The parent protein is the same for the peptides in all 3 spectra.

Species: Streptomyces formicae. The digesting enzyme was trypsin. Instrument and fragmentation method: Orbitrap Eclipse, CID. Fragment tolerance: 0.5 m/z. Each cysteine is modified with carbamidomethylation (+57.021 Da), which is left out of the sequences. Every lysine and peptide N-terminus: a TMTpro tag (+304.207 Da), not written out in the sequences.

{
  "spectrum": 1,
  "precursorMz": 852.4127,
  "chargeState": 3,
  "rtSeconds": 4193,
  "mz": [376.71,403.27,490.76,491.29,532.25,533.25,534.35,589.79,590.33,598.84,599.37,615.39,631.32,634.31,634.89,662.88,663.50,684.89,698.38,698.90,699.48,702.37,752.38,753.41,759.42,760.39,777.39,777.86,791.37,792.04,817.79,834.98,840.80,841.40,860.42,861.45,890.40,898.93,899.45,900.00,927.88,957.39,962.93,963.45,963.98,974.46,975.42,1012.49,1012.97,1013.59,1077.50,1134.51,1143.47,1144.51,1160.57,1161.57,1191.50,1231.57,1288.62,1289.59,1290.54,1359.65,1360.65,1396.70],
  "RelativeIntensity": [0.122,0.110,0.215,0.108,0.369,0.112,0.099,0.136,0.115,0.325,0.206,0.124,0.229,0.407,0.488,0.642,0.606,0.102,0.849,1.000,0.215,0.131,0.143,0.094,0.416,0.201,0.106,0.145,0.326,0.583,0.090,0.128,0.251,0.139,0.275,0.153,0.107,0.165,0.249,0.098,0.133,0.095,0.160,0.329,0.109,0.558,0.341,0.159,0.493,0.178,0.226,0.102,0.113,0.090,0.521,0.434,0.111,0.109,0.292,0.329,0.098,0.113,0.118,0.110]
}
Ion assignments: 403.27 = y3 +NNR | 532.25 = y4 +E | 631.32 = y5 +V | 702.37 = y6 +A | 759.42 = y7 +G | 860.42 = y8 +T | 974.46 = y9 +N | 1160.57 = y10 +W | 1231.57 = y11 +A | 1288.62 = y12 +G | 1359.65 = y13 +A | 615.39 = b2 +FY | 752.38 = b3 +H | 376.71 = b3^2+ | 490.76 = b5^2+ +ID | 598.84 = b7^2+ +SE | 634.31 = b8^2+ +A | 662.88 = b9^2+ +G | 698.38 = b10^2+ +A | 791.37 = b11^2+ +W | 898.93 = b13^2+ +NT | 963.45 = b15^2+ +GA | 1012.97 = b16^2+ +V | 1077.50 = b17^2+ +E | 1134.51 = b18^2+ +N | 533.25 = y4 M+1 | 760.39 = y7 M+1 | 861.45 = y8 M+1 | 975.42 = y9 M+1 | 1161.57 = y10 M+1 | 1360.65 = y13 M+1
First choice: FYHIDSEAGAWNTGAVENNR
Confidence in the match: 99%

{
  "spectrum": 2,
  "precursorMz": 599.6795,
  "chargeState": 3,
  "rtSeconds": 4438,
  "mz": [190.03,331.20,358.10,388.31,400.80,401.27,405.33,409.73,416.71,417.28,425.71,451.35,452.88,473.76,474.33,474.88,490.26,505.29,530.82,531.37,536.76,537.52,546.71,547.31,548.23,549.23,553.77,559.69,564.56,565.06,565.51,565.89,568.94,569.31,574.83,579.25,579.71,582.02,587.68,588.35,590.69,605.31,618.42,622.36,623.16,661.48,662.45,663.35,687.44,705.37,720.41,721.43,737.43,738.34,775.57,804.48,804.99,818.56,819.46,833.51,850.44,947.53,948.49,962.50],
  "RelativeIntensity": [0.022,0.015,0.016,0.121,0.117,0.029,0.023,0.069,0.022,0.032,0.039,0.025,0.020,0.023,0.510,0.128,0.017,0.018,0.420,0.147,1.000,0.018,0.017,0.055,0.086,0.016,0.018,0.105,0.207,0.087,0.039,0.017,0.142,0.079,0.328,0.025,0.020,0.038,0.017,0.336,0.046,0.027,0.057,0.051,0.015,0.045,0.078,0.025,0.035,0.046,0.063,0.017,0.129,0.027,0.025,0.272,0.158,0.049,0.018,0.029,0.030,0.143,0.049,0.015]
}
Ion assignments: 190.03 = y2 +NG | 622.36 = y3 +K | 737.43 = y4 +D | 850.44 = y5 +L | 425.71 = y5^2+ | 618.42 = b3 +AEI | 705.37 = b4 +S | 818.56 = b5 +L | 409.73 = b5^2+ | 947.53 = b6 +E | 474.33 = b6^2+ | 530.82 = b7^2+ +L | 588.35 = b8^2+ +D | 804.48 = b9^2+ +K | 720.41 = y4-NH3 | 687.44 = b4-H2O | 400.80 = b5-H2O^2+ | 623.16 = y3 M+1 | 721.43 = y4-NH3 M+1 | 738.34 = y4 M+1 | 819.46 = b5 M+1 | 948.49 = b6 M+1
First choice: AEISLELDKNG
Confidence in the match: 99%

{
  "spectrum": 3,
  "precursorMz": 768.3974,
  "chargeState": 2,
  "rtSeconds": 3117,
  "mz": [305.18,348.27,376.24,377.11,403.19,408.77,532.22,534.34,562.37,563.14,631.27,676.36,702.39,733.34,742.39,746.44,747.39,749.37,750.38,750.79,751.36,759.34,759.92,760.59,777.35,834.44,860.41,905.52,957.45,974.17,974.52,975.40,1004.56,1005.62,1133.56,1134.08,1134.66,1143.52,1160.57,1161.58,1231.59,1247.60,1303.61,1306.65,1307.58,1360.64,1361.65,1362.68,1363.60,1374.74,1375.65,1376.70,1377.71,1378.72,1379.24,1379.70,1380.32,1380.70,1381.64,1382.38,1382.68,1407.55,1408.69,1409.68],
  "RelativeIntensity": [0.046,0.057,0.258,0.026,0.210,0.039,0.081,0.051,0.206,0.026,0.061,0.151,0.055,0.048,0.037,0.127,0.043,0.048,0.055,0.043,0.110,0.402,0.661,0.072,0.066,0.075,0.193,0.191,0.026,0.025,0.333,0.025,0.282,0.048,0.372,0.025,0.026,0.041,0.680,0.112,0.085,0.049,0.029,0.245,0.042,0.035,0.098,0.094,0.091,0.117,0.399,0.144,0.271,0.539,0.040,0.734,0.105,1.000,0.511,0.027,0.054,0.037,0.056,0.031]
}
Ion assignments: 403.19 = y3 +NNR | 532.22 = y4 +E | 631.27 = y5 +V | 702.39 = y6 +A | 860.41 = y8 +TG | 974.52 = y9 +N | 1160.57 = y10 +W | 376.24 = b1 +A | 562.37 = b2 +W | 676.36 = b3 +N | 777.35 = b4 +T | 834.44 = b5 +G | 905.52 = b6 +A | 1004.56 = b7 +V | 1133.56 = b8 +E | 1247.60 = b9 +N | 1361.65 = b10 +N | 742.39 = y7-NH3 | 957.45 = y9-NH3 | 1143.52 = y10-NH3 | 348.27 = a1 | 534.34 = a2 | 749.37 = a4 | 377.11 = b1 M+1 | 975.40 = y9 M+1 | 1005.62 = b7 M+1 | 1161.58 = y10 M+1 | 1362.68 = b10 M+1
First choice: AWNTGAVENNR
Confidence in the match: 99%

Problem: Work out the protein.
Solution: Glutamine synthetase (KY5_2186, A0A291Q6Z0).

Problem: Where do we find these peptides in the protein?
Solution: FYHIDSEAGAWNTGAVENNR (149-168), AWNTGAVENNR (158-168), AEISLELDKNG (192-202).

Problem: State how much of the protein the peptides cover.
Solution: covered=31; length=470 residues; coverage=7%